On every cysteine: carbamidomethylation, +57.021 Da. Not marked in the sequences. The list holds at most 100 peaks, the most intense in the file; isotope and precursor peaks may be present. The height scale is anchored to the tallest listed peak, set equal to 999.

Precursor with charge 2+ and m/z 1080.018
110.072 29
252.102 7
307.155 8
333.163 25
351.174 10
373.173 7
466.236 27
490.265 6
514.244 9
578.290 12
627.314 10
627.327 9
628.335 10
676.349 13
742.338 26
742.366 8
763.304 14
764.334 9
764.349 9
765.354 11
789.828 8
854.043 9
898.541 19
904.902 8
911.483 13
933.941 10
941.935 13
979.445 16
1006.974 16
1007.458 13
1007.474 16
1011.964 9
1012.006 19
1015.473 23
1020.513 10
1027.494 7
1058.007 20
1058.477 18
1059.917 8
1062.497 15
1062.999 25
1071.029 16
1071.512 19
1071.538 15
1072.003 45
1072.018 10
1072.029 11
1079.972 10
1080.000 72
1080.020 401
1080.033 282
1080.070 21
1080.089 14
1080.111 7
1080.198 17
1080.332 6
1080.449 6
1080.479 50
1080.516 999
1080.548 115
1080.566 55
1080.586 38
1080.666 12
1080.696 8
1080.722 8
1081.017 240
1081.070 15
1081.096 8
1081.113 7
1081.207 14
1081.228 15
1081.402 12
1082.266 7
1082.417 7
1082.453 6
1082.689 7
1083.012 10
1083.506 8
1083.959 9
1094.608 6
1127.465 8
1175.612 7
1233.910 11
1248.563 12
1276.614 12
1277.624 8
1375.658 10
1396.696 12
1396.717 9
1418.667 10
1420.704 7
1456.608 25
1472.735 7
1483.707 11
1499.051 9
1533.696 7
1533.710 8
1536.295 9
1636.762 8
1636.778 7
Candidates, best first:
  HNVYINGITYTPVSSTNEK + a sodium ion in place of a proton (+21.982 Da) (site open) (confidence 35%)
Measured neutral mass: 2158.021 Da
Identified fragments: imm(H) at 110.072, b3-H2O at 333.163, b3 at 351.174, b4 at 514.244, b5 at 627.327, b8 at 911.483, b18^2 at 1006.974, b18^2 iso1 at 1007.474, parent-H2O^2 at 1071.029, parent-NH3^2 at 1071.512, parent-H2O^2 iso1 at 1071.538, parent-NH3^2 iso1 at 1072.018, parent^2 at 1080.020, y11 at 1248.563, b11 at 1276.614, b11 iso1 at 1277.624, y13 at 1418.667, b13 at 1472.735

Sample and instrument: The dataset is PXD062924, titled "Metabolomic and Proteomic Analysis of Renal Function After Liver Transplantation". The sample comes from Homo sapiens. Sample details: run type: pooled QC; method: iterative MS/MS, 8 µl injection, HSA/immunoglobulin depleted. The protease used was trypsin. The peptide ions were fragmented by CID.